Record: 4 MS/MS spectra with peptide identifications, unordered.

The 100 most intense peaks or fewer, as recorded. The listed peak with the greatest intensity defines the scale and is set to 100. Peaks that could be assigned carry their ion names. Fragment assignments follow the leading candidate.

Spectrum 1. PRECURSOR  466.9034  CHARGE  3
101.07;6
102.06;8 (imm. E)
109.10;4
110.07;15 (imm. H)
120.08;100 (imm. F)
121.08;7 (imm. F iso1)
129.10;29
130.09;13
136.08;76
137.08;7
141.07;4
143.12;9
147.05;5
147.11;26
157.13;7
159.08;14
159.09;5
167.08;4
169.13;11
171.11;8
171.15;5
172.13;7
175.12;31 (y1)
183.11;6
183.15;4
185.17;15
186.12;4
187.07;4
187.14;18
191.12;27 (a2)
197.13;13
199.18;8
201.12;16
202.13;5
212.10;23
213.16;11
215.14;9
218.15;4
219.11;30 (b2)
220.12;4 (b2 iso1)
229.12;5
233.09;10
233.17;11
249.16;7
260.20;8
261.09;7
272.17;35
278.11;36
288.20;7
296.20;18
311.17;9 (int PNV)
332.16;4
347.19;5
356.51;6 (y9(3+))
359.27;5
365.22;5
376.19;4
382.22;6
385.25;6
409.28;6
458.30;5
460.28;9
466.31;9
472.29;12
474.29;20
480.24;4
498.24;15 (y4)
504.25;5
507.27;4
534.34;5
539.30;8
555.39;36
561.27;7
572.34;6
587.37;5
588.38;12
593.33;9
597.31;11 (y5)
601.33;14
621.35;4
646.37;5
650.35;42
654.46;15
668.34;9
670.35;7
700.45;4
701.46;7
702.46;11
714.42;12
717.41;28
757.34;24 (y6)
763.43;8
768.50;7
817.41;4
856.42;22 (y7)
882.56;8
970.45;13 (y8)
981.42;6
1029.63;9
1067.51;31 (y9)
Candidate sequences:
- FAIPNVC(cam)VGHER (near certain, 99%)
Molecular formula: C61H95N19O17S

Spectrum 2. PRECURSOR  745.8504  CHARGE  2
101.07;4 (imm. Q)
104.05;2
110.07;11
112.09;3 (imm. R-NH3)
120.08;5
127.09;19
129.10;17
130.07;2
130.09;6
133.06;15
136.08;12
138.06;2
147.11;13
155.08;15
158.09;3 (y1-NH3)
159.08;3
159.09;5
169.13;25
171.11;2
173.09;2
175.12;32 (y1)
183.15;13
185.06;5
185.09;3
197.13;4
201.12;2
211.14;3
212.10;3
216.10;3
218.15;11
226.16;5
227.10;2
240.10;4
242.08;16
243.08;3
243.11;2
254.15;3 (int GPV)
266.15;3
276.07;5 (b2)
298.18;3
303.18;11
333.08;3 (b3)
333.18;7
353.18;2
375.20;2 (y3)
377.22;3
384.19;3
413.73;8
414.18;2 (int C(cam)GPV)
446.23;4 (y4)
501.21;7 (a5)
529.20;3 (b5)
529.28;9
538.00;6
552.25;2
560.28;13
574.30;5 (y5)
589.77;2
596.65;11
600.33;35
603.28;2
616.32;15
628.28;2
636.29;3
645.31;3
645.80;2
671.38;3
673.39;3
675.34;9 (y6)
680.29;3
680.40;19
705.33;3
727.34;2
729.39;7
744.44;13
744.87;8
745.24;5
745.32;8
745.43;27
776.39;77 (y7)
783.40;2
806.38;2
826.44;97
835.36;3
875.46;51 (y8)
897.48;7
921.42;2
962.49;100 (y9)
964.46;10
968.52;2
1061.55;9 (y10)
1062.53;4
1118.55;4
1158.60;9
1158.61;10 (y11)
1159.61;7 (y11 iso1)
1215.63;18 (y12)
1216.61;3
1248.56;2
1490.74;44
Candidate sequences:
- DC(cam)GPVSVTTQAAER (near certain, 99%)
Molecular formula: C59H99N19O24S

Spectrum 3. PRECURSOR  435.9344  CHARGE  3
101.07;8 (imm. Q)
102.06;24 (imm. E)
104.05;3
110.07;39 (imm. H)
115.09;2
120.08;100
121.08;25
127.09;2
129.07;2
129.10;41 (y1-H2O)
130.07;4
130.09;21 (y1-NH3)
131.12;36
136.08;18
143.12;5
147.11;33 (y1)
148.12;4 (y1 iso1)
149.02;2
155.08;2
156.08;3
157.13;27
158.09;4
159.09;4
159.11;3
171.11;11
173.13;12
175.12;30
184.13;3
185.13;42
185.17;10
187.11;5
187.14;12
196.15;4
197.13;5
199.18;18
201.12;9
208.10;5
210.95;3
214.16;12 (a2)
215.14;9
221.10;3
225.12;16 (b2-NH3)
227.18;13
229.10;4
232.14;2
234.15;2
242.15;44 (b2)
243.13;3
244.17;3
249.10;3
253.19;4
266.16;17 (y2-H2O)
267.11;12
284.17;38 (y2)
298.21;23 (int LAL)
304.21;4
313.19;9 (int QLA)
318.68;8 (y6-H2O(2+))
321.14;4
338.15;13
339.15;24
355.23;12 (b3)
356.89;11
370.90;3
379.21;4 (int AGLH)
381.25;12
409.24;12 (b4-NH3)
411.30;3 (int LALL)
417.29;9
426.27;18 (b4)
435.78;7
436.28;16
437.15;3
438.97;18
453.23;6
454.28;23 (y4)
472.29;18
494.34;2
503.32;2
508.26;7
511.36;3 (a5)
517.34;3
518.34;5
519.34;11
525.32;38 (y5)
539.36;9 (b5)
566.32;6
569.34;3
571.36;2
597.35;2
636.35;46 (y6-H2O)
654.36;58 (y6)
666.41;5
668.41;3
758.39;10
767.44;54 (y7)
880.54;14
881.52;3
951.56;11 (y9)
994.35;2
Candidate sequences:
- LQLALLEAGLHK (near certain, 99%)
Molecular formula: C60H104N16O16

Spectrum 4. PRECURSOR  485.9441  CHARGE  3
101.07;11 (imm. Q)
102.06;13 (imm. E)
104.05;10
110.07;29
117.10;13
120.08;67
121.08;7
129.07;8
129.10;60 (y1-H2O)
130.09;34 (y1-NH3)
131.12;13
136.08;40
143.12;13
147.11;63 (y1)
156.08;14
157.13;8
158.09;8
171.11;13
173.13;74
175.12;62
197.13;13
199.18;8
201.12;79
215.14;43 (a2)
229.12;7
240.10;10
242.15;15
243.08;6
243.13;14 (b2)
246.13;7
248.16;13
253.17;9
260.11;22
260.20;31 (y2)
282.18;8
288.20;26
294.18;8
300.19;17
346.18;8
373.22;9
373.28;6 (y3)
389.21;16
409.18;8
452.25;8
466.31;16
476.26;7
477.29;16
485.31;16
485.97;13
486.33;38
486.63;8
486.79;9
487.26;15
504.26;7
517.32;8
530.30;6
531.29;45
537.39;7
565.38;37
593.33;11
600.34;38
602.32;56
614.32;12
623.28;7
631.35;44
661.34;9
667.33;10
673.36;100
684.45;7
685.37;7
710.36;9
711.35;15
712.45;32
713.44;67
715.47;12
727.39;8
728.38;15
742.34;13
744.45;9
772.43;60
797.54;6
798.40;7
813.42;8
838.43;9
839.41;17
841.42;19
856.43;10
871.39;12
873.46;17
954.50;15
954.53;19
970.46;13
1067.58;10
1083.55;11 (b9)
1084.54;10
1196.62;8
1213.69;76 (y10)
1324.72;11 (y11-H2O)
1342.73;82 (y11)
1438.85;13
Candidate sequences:
- LENVRDEQVLLK (near certain, 99%)
Molecular formula: C63H110N18O21

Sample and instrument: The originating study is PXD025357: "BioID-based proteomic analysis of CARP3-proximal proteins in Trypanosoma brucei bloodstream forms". The sample was obtained from Trypanosoma brucei. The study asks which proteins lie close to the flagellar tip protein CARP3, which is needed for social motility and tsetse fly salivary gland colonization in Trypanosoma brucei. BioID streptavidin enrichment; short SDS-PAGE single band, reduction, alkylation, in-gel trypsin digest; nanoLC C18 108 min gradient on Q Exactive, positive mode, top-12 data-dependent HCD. Digestion was done with trypsin. Run on Q Exactive. Peaks come from MaxQuant's processed lists, in which most multiply charged fragments are given as 1+.